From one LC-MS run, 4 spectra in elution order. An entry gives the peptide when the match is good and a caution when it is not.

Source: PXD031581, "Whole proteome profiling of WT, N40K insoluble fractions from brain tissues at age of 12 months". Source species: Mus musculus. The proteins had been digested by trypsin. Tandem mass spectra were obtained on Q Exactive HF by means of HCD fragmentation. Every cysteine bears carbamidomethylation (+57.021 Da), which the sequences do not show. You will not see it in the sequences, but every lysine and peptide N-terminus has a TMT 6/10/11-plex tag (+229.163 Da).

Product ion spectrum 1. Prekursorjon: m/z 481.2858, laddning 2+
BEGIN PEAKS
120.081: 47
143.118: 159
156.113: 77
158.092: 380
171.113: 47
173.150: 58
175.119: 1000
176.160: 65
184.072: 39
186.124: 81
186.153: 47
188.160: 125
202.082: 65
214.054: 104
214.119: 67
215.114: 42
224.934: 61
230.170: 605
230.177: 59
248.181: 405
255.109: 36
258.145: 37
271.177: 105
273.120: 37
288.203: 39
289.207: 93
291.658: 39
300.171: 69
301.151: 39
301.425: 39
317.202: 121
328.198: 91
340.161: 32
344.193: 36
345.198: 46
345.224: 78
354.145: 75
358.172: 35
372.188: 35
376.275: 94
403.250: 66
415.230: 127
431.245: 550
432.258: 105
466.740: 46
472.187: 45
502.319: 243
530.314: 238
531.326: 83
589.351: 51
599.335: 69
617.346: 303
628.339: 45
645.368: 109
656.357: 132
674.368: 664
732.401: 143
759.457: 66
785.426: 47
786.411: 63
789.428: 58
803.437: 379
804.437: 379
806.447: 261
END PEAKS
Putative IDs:
* SNVSGIR, 0.80
* SNVSGLR, 0.10
The I/L forms fit the peaks equally well.
Assigned peaks for the first candidate:
BEGIN PEAKS
120.081: 47 <?>
143.118: 159 <int GI-CO>
156.113: 77 <?>
158.092: 380 <y1-NH3+>
171.113: 47 <int GI>
173.150: 58 <?>
175.119: 1000 <y1+>
176.160: 65 <?>
184.072: 39 <?>
186.124: 81 <int NV-CO>
186.153: 47 <?>
188.160: 125 <?>
202.082: 65 <?>
214.054: 104 <?>
214.119: 67 <int NV>
215.114: 42 <?>
224.934: 61 <?>
230.170: 605 <tag ion>
230.177: 59 <?>
248.181: 405 <?>
255.109: 36 <?>
258.145: 37 <int SGI>
271.177: 105 <y2-NH3+>
273.120: 37 <?>
288.203: 39 <y2+>
289.207: 93 <a1+>
291.658: 39 <?>
300.171: 69 <?>
301.151: 39 <int NVS>
301.425: 39 <?>
317.202: 121 <b1+>
328.198: 91 <y3-NH3+>
340.161: 32 <?>
344.193: 36 <?>
345.198: 46 <?>
345.224: 78 <y3+>
354.145: 75 <?>
358.172: 35 <int NVSG>
372.188: 35 <?>
376.275: 94 <?>
403.250: 66 <a2+>
415.230: 127 <y4-NH3+>
431.245: 550 <b2+>
432.258: 105 <y4+>
466.740: 46 <?>
472.187: 45 <?>
502.319: 243 <a3+>
530.314: 238 <b3+>
531.326: 83 <y5+>
589.351: 51 <a4+>
599.335: 69 <b4-H2O+>
617.346: 303 <b4+>
628.339: 45 <y6-NH3+>
645.368: 109 <y6+>
656.357: 132 <b5-H2O+>
674.368: 664 <b5+>
732.401: 143 <?>
759.457: 66 <?>
785.426: 47 <?>
786.411: 63 <?>
789.428: 58 <?>
803.437: 379 <?>
804.437: 379 <?>
806.447: 261 <?>
END PEAKS

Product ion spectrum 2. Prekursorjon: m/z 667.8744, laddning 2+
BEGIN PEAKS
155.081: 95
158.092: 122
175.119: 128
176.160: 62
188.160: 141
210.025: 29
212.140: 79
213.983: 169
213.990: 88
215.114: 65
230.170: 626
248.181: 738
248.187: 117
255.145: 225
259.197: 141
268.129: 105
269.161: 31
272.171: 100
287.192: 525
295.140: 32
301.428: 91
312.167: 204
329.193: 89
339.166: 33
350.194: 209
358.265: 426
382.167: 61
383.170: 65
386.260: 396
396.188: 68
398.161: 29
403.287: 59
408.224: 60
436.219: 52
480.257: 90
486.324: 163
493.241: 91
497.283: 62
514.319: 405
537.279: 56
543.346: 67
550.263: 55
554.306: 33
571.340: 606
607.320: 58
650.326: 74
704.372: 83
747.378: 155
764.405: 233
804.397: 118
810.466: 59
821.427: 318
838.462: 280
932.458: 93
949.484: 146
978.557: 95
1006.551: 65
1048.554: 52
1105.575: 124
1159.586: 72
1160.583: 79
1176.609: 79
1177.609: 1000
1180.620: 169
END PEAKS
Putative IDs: unknown

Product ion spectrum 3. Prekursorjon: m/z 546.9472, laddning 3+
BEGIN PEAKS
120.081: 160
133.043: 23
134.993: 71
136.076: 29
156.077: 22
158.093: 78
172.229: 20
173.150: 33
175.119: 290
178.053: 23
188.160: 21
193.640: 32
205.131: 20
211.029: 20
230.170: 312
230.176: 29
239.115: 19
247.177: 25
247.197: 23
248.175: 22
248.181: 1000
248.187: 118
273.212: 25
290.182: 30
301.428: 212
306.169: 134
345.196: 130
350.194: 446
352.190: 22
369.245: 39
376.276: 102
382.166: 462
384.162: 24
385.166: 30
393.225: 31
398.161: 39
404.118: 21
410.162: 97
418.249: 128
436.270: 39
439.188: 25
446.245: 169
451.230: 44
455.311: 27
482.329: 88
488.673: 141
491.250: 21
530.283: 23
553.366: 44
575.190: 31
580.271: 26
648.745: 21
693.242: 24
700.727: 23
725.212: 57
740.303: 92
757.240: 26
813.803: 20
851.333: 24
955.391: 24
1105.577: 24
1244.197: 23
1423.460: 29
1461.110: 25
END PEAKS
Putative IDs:
* RLANSQCEFER, 0.95
Residues whose order the peaks leave open: L2-N4, S5-Q6, F9-E10
Assigned peaks:
BEGIN PEAKS
120.081: 160 <imm(F)>
133.043: 23 <imm(C(cam))>
134.993: 71 <?>
136.076: 29 <?>
156.077: 22 <?>
158.093: 78 <y1-NH3+>
172.229: 20 <?>
173.150: 33 <?>
175.119: 290 <y1+>
178.053: 23 <?>
188.160: 21 <?>
193.640: 32 <b1++>
205.131: 20 <?>
211.029: 20 <?>
230.170: 312 <tag ion>
230.176: 29 <?>
239.115: 19 <?>
247.177: 25 <?>
247.197: 23 <?>
248.175: 22 <?>
248.181: 1000 <?>
248.187: 118 <?>
273.212: 25 <?>
290.182: 30 <?>
301.428: 212 <?>
306.169: 134 <?>
345.196: 130 <?>
350.194: 446 <?>
352.190: 22 <?>
369.245: 39 <?>
376.276: 102 <?>
382.166: 462 <?>
384.162: 24 <?>
385.166: 30 <?>
393.225: 31 <?>
398.161: 39 <?>
404.118: 21 <?>
410.162: 97 <?>
418.249: 128 <?>
436.270: 39 <?>
439.188: 25 <?>
446.245: 169 <?>
451.230: 44 <y3+>
455.311: 27 <?>
482.329: 88 <b2-NH3+>
488.673: 141 <?>
491.250: 21 <?>
530.283: 23 <b7++>
553.366: 44 <b3-NH3+>
575.190: 31 <?>
580.271: 26 <y4+>
648.745: 21 <?>
693.242: 24 <?>
700.727: 23 <?>
725.212: 57 <?>
740.303: 92 <y5+>
757.240: 26 <?>
813.803: 20 <?>
851.333: 24 <y6-NH3+>
955.391: 24 <y7+>
1105.577: 24 <?>
1244.197: 23 <?>
1423.460: 29 <?>
1461.110: 25 <?>
END PEAKS

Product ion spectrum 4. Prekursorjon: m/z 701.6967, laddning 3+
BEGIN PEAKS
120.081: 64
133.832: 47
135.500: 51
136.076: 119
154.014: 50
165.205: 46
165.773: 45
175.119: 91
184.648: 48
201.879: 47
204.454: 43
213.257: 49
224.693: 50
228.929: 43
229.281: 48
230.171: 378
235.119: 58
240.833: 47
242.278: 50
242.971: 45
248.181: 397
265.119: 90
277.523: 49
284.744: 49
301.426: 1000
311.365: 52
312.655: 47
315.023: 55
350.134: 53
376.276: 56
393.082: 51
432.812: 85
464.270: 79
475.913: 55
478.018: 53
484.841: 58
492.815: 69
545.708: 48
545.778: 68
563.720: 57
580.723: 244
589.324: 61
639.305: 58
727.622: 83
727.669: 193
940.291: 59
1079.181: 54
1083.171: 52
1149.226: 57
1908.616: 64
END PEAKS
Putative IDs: not identified